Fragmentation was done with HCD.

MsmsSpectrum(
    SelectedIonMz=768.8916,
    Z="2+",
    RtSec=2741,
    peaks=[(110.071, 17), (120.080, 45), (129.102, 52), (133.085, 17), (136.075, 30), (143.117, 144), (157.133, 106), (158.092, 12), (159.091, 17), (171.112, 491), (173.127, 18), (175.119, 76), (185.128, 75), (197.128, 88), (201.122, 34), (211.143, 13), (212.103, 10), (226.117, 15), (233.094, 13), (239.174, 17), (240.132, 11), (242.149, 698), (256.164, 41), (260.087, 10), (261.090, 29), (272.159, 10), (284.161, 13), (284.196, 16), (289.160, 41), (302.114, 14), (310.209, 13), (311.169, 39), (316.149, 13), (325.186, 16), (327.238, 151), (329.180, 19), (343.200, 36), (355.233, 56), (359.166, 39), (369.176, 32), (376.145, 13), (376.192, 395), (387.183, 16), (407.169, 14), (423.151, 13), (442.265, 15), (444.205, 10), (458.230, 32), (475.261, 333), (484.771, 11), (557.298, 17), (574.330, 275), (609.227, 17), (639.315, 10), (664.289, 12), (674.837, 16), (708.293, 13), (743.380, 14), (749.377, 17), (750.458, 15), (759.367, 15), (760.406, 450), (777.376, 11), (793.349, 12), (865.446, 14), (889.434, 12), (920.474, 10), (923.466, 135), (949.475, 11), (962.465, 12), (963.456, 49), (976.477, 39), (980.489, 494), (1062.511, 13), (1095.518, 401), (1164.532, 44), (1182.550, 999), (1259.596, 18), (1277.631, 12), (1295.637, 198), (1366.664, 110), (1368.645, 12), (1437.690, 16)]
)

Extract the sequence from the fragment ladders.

Precursor neutral mass is 1535.769 Da (m/z 768.8916, charge state 2+).

y-ion series, C-terminus onward, starting at 19.018 (water plus a proton):
y1 175.119: +156.101 = R
y2 289.160: +114.041 = N
y3 376.192: +87.032 = S
y4 475.261: +99.069 = V
y5 574.330: +99.069 = V
y6 760.406: +186.076 = W
y7 923.466: +163.060 = Y
y8 980.489: +57.023 = G
y9 1095.518: +115.029 = D
y10 1182.550: +87.032 = S
y11 1295.637: +113.087 = L/I
y12 1366.664: +71.027 = A
y13 1437.690: +71.026 = A
Last y ion to MH+: 99.09 = V

b ladder, read from the N-terminal end, beginning with a proton (1.007):
b2 171.112: +170.105 = a gap consistent with A + V, or G + L/I
b3 242.149: +71.037 = A
b4 355.233: +113.084 = L/I
b5 442.265: +87.032 = S
b6 557.298: +115.033 = D
b8 777.376: +220.078 = a gap consistent with G + Y
b9 963.456: +186.080 = W
b10 1062.511: +99.055 = V

Spectrum assigned to VAALSDGYWVVSNR (calc. 1535.773 Da). These steps cannot tell L from I.

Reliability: 99%
Peak annotations:
imm. Y 136.075
a2 143.117
AL-CO internal 157.133
y1-NH3 158.092
imm. W 159.091
b2 171.112
LS-CO internal 173.127
y1 175.119
AL internal 185.128
LS internal 201.122
b3 242.149
AAL internal 256.164
SDG internal 260.087
ALS internal 272.159
y2 289.160
LSD internal 316.149
a4 327.238
b4 355.233
y3-NH3 359.166
y3 376.192
ALSD internal 387.183
GYW internal 407.169
SDGY internal 423.151
b5 442.265
y4-NH3 458.230
y4 475.261
b6 557.298
y5 574.330
y11-H2O++ 639.315
y12-H2O++ 674.837
y6-NH3 743.380
a8 749.377
b8-H2O 759.367
y6 760.406
b8 777.376
y7 923.466
b9 963.456
y8 980.489
b10 1062.511
y9 1095.518
y10-H2O 1164.532
y10 1182.550
y11-H2O 1277.631
y11 1295.637
y12 1366.664
y13 1437.690